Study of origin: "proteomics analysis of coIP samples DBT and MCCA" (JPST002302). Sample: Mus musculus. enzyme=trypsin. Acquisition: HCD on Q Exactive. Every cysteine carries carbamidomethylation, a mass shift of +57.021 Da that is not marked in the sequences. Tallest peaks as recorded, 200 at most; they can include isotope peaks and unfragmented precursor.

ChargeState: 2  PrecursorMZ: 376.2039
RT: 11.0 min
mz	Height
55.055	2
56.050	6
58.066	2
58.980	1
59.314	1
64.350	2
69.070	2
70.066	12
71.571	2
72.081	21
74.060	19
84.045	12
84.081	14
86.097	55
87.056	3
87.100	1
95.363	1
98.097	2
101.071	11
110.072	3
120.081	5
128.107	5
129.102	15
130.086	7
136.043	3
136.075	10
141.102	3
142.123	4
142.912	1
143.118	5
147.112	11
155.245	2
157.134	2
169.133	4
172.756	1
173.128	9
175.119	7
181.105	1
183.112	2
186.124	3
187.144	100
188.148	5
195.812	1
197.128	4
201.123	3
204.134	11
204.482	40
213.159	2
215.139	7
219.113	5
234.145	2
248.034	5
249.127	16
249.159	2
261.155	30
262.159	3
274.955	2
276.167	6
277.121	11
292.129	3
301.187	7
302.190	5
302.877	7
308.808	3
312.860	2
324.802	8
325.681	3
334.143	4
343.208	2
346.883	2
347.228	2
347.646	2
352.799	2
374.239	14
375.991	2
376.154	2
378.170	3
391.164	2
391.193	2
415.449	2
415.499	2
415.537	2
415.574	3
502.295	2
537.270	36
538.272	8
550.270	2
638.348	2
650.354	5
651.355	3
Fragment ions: 147.112 is y1 | 204.134 is y2 | 261.155 is y3 | 374.239 is y4 | 537.270 is y5 | 650.354 is y6 | 325.681 is y6^2+ | 215.139 is b2 | 378.170 is b3 | 129.102 is y1-H2O | 130.086 is y1-NH3 | 186.124 is y2-H2O | 197.128 is b2-H2O | 74.060 is a1 | 187.144 is a2 | 249.127 is int(IM(diox)-CO) | 277.121 is int(IM(diox)) | 334.143 is int(M(diox)IG) | 391.164 is int(M(diox)IGG) | 84.081 is immonium K-NH3 | 86.097 is immonium L/I | 87.100 is immonium L/I 13C | 188.148 is a2 13C | 262.159 is y3 13C | 538.272 is y5 13C | 651.355 is y6 13C
First choice: TIM(diox)IGGK 0.90
Modified residues: dioxidation on M3 | Calculated monoisotopic mass: 750.3946 Da | Error: -1.8 ppm | Share of listed intensity explained: 58% | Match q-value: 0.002 | From protein: Glycogen phosphorylase, muscle form (Pygm, Q9WUB3) | Residues: 603-609 | Order not shown by the fragments: none